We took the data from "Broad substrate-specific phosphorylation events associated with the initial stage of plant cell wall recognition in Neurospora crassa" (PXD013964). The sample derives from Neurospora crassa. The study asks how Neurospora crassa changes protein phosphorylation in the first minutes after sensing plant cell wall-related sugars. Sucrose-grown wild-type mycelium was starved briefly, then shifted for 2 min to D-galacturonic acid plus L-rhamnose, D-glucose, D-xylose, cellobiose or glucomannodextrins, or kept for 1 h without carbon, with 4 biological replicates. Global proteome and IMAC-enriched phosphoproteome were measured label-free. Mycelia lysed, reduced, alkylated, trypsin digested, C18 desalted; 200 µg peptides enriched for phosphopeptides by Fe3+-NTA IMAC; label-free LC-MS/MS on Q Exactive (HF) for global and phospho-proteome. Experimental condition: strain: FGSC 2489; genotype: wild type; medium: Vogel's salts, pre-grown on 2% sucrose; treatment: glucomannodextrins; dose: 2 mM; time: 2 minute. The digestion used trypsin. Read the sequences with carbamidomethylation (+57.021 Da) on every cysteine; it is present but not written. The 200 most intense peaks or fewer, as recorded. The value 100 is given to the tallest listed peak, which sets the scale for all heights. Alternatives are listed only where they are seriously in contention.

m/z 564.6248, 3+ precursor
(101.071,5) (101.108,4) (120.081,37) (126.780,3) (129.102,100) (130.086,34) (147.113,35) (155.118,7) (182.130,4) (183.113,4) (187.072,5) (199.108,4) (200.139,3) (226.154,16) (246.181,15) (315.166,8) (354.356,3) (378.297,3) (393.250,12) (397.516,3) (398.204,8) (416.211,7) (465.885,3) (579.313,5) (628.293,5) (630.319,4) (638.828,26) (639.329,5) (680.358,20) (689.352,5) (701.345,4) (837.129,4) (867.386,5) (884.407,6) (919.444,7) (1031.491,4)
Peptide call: KADTPKDQQTGEFVK
Confidence: high, 98%
Modified residues: none | Calculated monoisotopic mass: 1690.8526 Da | Mass error: -0.0 ppm | Explained intensity: 88% | Backbone bonds with an ion: 8 of 14 | Source protein: 60S ribosomal protein L13 (un-25, Q7S709) | Measured neutral mass: 1690.853 Da
Fragment assignments:
| m/z | ion |
|---|---|
| 101.07 | imm. Q |
| 101.11 | a(1) |
| 120.08 | imm. F |
| 129.10 | y(1)-18 |
| 130.09 | y(1)-17 |
| 147.11 | y(1) |
| 182.13 | b(2)-18 |
| 183.11 | b(2)-17 |
| 187.07 | AD internal |
| 199.11 | TP internal |
| 200.14 | b(2) |
| 226.15 | PK internal |
| 246.18 | y(2) |
| 315.17 | b(3) |
| 393.25 | y(3) |
| 398.20 | b(4)-18 |
| 416.21 | b(4) |
| 579.31 | y(5) |
| 630.32 | y(11)-17^2 |
| 638.83 | y(11)^2 |
| 639.33 | y(11)^2 M+1 |
| 680.36 | y(6) |
| 689.35 | y(12)^2 |
| 919.44 | y(8)-17 |